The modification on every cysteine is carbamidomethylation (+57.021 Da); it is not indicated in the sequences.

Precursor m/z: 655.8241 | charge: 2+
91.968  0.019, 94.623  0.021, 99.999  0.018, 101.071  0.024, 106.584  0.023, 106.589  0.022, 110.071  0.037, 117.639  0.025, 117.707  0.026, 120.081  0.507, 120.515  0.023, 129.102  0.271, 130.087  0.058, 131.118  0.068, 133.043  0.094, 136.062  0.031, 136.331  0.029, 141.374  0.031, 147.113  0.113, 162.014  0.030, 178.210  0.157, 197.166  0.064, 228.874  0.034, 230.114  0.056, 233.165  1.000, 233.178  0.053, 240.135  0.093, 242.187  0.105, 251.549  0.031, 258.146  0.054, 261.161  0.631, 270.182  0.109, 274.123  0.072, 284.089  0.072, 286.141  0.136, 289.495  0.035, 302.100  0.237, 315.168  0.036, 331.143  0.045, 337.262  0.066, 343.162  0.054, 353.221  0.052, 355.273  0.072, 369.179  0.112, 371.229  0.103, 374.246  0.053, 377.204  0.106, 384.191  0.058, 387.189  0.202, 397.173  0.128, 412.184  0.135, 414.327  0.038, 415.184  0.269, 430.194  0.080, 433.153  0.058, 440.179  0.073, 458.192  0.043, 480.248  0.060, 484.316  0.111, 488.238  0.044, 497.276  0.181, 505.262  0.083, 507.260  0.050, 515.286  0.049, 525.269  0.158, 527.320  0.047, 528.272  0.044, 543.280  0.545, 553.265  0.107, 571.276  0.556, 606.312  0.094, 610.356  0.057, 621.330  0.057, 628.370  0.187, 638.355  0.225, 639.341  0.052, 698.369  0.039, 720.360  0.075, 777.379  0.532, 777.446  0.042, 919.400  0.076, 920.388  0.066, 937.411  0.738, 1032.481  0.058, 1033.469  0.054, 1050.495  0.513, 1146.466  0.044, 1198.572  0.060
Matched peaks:
  147.11 y1+ +K
  377.20 y3+ +TE
  505.26 y4+ +Q
  606.31 y5+ +T
  720.36 y6+ +N
  777.38 y7+ +G
  937.41 y8+ +C
  1050.50 y9+ +L
  261.16 b2+ +IF
  374.25 b3+ +L
  129.10 y1-H2O+
  130.09 y1-NH3+
  258.15 y2-H2O+
  488.24 y4-NH3+
  919.40 y8-H2O+
  920.39 y8-NH3+
  1032.48 y9-H2O+
  1033.47 y9-NH3+
  233.17 a2+
  230.11 internal-TQ
  274.12 internal-LC
  331.14 internal-LCG
  433.15 internal-CGNT
  101.07 imm(Q)
  120.08 imm(F)
  133.04 imm(C(cam))
Plausible peptides:
#1 IFLCGNTQTEK: 0.99
Monoisotopic mass: 1309.6336 Da | Matched intensity: 49% | Backbone bonds with an ion: 8 of 10 | Order not fixed by the main ion series: I1-F2, T9-E10

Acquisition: The biological material was derived from Borreliella burgdorferi. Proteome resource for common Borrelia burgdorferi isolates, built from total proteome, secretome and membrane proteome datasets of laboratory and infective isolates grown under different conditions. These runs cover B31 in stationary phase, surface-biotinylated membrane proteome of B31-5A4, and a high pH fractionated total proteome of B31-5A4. The sample: run type: fraction series; strain: B31-5A4; extract: total proteome, high pH reversed-phase fractionation; fraction: fraction 1.